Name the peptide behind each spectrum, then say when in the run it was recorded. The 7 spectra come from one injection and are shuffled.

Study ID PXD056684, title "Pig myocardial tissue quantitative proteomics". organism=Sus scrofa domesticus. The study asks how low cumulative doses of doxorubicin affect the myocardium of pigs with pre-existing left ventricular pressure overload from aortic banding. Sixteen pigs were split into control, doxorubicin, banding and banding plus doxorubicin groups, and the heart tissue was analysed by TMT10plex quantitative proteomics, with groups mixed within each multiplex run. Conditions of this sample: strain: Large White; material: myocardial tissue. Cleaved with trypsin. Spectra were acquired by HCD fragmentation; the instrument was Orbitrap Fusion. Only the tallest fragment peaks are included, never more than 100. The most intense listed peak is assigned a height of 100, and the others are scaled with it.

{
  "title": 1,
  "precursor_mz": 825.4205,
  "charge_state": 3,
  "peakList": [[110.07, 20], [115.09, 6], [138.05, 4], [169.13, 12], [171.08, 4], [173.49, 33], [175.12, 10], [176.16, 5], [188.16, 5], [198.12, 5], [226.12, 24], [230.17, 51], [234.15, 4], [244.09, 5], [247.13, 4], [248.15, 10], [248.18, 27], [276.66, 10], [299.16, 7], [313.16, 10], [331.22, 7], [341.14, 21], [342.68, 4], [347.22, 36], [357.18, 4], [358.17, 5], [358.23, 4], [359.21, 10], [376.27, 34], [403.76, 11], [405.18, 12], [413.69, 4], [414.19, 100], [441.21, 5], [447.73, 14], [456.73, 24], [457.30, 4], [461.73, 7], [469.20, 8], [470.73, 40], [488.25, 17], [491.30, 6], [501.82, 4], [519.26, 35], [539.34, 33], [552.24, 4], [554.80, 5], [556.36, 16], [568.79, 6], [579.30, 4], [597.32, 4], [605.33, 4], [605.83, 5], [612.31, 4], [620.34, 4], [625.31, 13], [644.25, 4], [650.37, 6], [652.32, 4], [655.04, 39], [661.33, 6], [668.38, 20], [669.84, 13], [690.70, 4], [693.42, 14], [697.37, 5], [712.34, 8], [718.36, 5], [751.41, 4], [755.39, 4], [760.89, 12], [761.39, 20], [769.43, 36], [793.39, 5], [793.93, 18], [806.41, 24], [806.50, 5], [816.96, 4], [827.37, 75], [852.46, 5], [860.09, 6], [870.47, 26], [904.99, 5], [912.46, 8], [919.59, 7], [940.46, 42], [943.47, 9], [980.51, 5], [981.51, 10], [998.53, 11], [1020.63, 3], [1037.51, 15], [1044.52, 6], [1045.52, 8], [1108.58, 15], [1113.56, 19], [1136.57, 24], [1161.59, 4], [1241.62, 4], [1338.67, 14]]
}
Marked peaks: b5²⁺ (414.19); b5 (827.37); cleaved tag (230.17); b6 (940.46); b6²⁺ (470.73); y4 (769.43); b7²⁺ (519.26); y1 (376.27); y2 (539.34); y5 (870.47); int PQ (226.12); b8 (1136.57); int PQN[Deamidated] (341.14); y3 (668.38); imm(H) (110.07); y7 (1113.56); b2 (488.25); a8 (1108.58); b7 (1037.51); y9 (1338.67); b3 (625.31); y9²⁺ (669.84); b5-H2O²⁺ (405.18); y6 (998.53); b1 (359.21); y6-NH3 (981.51); b3²⁺ (313.16); b4 (712.34); a6 (912.46); int PQN[Deamidated]Q (469.20); a1 (331.22); b6-H2O²⁺ (461.73); y9-NH3²⁺ (661.33); b8²⁺ (568.79); y3-H2O (650.37); int QN[Deamidated] (244.09); int PQ-CO (198.12); y5-H2O (852.46); y4-H2O (751.41); y8-H2O²⁺ (612.31); y8 (1241.62); a3 (597.32)
Proposed sequence: [TMT6plex]-EEHSDLPVPQN[Deamidated]QTTEYK[TMT6plex]
Match probability: 0.98
Other candidates: nothing close
Retention time: 65.5 min

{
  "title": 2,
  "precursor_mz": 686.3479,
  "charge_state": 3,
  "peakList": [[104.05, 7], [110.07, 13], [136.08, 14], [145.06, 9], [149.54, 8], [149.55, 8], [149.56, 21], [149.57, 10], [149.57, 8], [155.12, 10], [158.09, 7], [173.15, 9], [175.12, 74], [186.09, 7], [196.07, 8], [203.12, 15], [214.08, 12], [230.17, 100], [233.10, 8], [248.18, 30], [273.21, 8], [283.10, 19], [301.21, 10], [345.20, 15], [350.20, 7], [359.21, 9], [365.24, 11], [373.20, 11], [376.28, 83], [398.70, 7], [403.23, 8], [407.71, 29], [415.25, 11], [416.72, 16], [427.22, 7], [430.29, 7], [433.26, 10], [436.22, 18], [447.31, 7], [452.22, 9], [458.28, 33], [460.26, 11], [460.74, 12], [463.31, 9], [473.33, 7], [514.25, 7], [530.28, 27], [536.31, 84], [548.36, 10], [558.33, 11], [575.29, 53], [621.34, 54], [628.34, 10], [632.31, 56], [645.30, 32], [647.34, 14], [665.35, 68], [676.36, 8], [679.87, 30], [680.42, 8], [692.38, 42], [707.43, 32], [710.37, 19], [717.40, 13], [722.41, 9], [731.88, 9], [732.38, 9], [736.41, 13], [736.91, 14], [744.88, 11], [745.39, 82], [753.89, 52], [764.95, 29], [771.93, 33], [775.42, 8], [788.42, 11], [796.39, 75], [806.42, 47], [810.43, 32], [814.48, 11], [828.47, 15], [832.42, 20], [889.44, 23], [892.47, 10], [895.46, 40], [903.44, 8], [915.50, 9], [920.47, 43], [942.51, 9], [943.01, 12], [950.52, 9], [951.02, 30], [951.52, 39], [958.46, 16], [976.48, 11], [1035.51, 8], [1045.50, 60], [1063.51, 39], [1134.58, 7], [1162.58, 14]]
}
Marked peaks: cleaved tag (230.17); y2 (536.31); y1 (376.28); b5 (745.39); y4 (796.39); y3 (665.35); b9-H2O (1045.50); b4 (632.31); b3 (575.29); y5 (895.46); b9 (1063.51); b7 (889.44); b6 (832.42); b8-H2O (958.46); y3-H2O (647.34); b10 (1162.58); a5 (717.40); b2 (460.26); b8 (976.48); b1 (359.21); a9 (1035.51); a10 (1134.58); imm(M) (104.05)
Proposed sequence: [TMT6plex]-ETN[Deamidated]GLSGSSVVMEC[Carbamidomethyl]K[TMT6plex]
Match probability: 0.99
Other candidates: nothing close
Retention time: 97.0 min

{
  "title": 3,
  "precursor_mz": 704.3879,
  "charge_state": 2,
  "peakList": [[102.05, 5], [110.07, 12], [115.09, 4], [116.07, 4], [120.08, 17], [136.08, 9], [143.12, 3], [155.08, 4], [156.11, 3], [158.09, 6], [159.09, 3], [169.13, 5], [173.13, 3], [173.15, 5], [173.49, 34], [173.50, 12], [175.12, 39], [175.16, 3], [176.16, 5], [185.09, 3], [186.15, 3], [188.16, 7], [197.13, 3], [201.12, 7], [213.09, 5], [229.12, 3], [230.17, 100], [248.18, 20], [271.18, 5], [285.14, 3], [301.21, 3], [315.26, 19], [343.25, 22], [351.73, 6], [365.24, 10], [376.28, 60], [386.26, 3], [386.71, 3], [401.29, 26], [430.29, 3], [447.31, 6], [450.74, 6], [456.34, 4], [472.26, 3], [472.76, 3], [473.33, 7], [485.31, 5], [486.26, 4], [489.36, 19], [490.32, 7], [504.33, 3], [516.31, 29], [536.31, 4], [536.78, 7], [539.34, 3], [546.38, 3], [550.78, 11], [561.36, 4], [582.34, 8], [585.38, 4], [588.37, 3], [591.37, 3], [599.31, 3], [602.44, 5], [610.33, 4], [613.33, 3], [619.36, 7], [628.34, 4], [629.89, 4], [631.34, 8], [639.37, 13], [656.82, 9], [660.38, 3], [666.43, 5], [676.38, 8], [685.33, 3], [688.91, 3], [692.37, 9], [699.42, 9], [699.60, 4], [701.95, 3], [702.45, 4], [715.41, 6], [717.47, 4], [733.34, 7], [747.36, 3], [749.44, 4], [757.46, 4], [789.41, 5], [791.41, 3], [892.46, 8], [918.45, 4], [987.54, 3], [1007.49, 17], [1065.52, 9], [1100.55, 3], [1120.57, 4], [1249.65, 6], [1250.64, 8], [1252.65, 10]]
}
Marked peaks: cleaved tag (230.17); y1 (175.12); y4 (516.31); y3 (401.29); b1 (343.25); a1 (315.26); b7 (1007.49); imm(F) (120.08); y9 (1065.52); b6 (892.46); y5 (631.34); b4 (676.38); b3 (619.36); b2 (490.32); y1-NH3 (158.09); y2-NH3 (271.18); y7 (789.41); imm(E) (102.05); y8 (918.45); b8 (1120.57); a3 (591.37); y5-H2O (613.33)
Proposed sequence: [TMT6plex]-IFEGTN[Deamidated]DILR
Match probability: 0.99
Other candidates: nothing close
Retention time: 146.2 min

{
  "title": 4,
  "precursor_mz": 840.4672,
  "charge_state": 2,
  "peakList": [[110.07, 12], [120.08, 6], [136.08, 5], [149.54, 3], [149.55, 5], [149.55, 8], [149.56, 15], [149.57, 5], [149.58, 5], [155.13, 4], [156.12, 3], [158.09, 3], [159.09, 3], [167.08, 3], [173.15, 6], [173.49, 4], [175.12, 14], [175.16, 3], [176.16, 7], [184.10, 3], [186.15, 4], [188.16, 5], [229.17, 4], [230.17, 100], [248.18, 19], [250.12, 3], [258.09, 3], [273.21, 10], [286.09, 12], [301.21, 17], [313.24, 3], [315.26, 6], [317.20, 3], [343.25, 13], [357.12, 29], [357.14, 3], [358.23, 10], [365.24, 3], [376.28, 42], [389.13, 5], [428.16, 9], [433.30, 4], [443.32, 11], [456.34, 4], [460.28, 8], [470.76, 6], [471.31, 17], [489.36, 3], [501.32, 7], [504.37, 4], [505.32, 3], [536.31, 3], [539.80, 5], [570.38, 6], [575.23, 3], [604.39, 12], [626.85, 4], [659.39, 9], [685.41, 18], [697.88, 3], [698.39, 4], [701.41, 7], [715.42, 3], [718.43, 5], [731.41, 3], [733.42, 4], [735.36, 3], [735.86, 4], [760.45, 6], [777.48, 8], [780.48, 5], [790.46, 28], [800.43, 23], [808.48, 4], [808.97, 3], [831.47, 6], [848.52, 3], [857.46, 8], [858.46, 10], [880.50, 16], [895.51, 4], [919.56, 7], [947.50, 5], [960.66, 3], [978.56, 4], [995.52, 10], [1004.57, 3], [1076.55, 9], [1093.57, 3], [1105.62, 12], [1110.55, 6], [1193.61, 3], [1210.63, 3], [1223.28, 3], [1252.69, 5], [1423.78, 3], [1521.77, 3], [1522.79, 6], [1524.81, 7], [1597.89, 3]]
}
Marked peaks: cleaved tag (230.17); y1 (376.28); b6 (800.43); b5 (685.41); b1 (301.21); b3 (471.31); y4 (880.50); y2 (604.39); a3 (443.32); b2 (358.23); a1 (273.21); y5 (995.52); b8 (1076.55); imm(F) (120.08); b4 (570.38); prec-H2O²⁺ (831.47); y6 (1110.55); b7 (947.50); y3 (733.42); y3-H2O (715.42)
Proposed sequence: [TMT6plex]-AGLVDDFEK[Succinyl]K[TMT6plex]
Match probability: 0.90
Other candidates: nothing close
Retention time: 120.2 min

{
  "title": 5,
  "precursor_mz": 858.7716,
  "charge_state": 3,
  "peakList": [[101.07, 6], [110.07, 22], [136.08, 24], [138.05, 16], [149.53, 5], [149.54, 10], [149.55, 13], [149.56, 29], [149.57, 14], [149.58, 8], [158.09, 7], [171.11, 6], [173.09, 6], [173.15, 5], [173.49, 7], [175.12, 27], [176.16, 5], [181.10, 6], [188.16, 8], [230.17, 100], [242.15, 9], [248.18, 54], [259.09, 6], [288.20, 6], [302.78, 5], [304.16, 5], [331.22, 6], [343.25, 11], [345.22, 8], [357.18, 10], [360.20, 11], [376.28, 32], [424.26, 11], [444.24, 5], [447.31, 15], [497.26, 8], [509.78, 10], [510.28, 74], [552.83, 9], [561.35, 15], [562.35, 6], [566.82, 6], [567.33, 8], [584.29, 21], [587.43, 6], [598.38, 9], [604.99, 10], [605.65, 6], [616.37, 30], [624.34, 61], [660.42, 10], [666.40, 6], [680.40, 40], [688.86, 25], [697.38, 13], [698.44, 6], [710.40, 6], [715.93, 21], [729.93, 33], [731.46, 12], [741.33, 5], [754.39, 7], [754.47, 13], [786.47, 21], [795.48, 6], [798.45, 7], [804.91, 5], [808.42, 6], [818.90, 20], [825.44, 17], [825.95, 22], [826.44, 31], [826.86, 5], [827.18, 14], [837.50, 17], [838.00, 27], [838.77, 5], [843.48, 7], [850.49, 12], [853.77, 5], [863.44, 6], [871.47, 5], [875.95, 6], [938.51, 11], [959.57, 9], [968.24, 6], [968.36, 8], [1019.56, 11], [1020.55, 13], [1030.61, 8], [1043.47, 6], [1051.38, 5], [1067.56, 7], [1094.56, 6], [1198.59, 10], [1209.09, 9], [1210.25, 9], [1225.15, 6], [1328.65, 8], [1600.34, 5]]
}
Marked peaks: cleaved tag (230.17); b5²⁺ (510.28); b7²⁺ (624.34); y1 (175.12); b8²⁺ (688.86); imm(H) (110.07); y5 (584.29); b10²⁺ (818.90); y7 (825.44); y6 (697.38); b5 isotope (1020.55); y3 (360.20); y8 (938.51); b3²⁺ (424.26); b5 (1019.56); y10 (1198.59); b6²⁺ isotope (567.33); y4 (497.26); y9 (1067.56); y1-NH3 (158.09); b9²⁺ (754.39); b6²⁺ (566.82); y7-NH3 (808.42); imm(Q) (101.07); b1 (587.43)
Proposed sequence: [TMT6plex]-K[TMT6plex]MEGDLN[Deamidated]EMEIQLSHANR
Match probability: 0.98
Other candidates: nothing close
Retention time: 79.7 min

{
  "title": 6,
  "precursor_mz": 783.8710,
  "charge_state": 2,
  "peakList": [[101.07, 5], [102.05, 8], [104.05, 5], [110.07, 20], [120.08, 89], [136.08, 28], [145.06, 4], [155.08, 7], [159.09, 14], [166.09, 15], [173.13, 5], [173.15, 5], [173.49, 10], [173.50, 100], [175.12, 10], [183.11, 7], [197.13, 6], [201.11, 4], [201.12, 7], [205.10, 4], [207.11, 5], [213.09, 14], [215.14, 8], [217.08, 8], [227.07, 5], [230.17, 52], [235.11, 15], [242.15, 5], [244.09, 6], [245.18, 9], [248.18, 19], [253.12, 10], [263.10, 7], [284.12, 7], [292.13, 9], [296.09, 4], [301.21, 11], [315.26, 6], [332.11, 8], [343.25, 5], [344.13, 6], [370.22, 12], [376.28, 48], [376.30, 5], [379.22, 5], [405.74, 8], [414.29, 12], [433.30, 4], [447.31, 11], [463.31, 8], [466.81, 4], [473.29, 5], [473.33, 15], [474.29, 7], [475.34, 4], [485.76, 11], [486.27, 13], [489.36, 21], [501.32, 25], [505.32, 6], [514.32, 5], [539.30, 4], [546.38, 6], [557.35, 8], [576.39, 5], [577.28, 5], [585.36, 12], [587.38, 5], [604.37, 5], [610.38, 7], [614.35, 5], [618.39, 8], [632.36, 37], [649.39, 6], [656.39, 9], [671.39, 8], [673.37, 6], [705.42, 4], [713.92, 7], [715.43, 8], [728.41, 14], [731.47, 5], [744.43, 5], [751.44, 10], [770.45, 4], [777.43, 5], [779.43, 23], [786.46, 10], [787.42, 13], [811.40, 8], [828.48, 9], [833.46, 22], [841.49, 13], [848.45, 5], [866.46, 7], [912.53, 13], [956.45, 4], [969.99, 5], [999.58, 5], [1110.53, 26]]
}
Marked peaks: imm(F) (120.08); cleaved tag (230.17); b4 (632.36); b8 (1110.53); b3 (501.32); b5 (779.43); y1 (166.09); y2-H2O (235.11); a3 (473.33); b2 (414.29); b1 (301.21); y2 (253.12); a5 (751.44); y3-H2O (292.13); int SED (332.11); imm(E) (102.05); b6 (866.46); b6-H2O (848.45); b4-H2O (614.35); imm(M) (104.05)
Proposed sequence: [TMT6plex]-ALSMFSEDFGSF
Match probability: 0.99
Other candidates: nothing close
Retention time: 291.0 min

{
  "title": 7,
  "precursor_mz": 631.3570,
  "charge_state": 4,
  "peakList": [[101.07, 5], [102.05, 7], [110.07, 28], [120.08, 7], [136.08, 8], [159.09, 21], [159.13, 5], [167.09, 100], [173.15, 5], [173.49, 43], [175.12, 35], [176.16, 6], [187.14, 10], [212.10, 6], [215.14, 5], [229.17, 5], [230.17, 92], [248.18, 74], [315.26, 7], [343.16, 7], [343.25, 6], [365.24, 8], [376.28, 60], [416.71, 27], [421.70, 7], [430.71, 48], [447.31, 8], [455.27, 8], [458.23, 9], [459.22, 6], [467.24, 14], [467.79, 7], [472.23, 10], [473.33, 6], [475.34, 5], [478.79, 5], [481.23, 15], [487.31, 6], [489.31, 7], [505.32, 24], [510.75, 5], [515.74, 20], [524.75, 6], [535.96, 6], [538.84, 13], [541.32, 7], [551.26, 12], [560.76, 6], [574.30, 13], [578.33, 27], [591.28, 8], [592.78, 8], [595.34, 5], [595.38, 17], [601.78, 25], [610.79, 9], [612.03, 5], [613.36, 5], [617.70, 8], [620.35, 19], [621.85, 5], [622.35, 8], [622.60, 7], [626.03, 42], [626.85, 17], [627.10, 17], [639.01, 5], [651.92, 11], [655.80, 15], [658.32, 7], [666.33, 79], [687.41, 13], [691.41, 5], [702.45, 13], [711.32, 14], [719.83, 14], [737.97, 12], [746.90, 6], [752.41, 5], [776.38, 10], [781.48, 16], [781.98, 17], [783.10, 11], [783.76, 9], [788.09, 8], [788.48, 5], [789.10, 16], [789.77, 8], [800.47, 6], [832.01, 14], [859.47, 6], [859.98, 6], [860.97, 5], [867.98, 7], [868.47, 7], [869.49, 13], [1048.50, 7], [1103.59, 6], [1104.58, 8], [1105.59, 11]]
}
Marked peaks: cleaved tag (230.17); b4 (666.33); y1 (376.28); b5²⁺ (430.71); imm(H) (110.07); b9-H2O²⁺ (601.78); y2 (505.32); b7-H2O²⁺ (515.74); y3 (620.35); prec-NH3⁴⁺ (627.10); prec-H2O⁴⁺ (626.85); y10²⁺ isotope (781.98); y6²⁺ (595.38); y10²⁺ (781.48); b6²⁺ (481.23); y11²⁺ (832.01); y5²⁺ (538.84); y8²⁺ (702.45); b8-H2O²⁺ (551.26); y9²⁺ (737.97); y7²⁺ (651.92); b6-H2O²⁺ (472.23); b9²⁺ (610.79); imm(Y) (136.08); a1 (365.24); imm(E) (102.05); b10-H2O²⁺ (658.32); y4²⁺ (489.31); b5-H2O²⁺ (421.70); y2-H2O (487.31); b7²⁺ (524.75)
Proposed sequence: [TMT6plex]-YGTDH[Carbamidomethyl]TSATLIVK[TMT6plex]DEK[TMT6plex]
Match probability: 0.90
Other candidates: nothing close
Retention time: 64.4 min